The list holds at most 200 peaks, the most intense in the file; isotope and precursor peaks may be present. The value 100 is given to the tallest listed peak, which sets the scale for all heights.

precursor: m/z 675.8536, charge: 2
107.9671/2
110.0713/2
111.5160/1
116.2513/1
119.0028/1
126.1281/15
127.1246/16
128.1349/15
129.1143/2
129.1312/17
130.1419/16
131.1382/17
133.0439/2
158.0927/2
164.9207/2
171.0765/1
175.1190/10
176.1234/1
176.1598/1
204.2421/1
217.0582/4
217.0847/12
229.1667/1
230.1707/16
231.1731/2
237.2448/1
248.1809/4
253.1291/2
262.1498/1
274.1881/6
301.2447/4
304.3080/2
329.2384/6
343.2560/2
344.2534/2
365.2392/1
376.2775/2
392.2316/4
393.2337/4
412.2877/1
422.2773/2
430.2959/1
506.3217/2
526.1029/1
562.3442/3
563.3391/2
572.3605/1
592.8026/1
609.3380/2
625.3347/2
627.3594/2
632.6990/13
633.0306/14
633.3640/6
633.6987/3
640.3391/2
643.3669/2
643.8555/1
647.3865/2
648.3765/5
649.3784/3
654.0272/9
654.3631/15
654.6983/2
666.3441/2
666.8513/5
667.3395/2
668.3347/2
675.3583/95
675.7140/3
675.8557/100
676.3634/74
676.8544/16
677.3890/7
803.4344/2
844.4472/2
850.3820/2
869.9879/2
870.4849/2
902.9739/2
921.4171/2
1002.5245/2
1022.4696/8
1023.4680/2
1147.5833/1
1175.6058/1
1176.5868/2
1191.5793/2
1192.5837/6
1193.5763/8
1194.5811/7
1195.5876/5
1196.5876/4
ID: (+229.16)-VTAAAC(+57.02)AGASSR - confident, 99%
Elemental formula: C51[13C]4H96N17[15N]O19S
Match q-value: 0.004
Neutral mass: 1349.693 Da
Residues the ladder does not order: A5-C6, A7-A9
Peak assignments: 126.1281 tag reporter; 127.1246 tag reporter; 128.1349 tag reporter; 129.1143 imm. R; 129.1312 tag reporter; 130.1419 tag reporter; 131.1382 tag reporter; 133.0439 imm. C(cam); 158.0927 y1-NH3; 175.1190 y1; 176.1234 y1+i; 230.1707 intact tag; 231.1731 intact tag+i; 262.1498 y2; 301.2447 a1; 329.2384 b1; 572.3605 b4; 666.8513 prec-H2O^2; 667.3395 prec-NH3^2; 675.8557 prec^2; 676.3634 prec^2+i; 803.4344 b6; 850.3820 y9; 921.4171 y10; 1002.5245 b9; 1022.4696 y11; 1023.4680 y11+i; 1176.5868 b11

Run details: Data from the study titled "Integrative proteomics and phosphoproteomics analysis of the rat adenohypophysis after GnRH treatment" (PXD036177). This sample is of Rattus norvegicus origin. Recorded for this sample: material: adenohypophysis; multiplexed conditions: negative control and GnRH (gonadorelin) treated. Enzyme: trypsin. Run on Q Exactive HF, fragmented with HCD.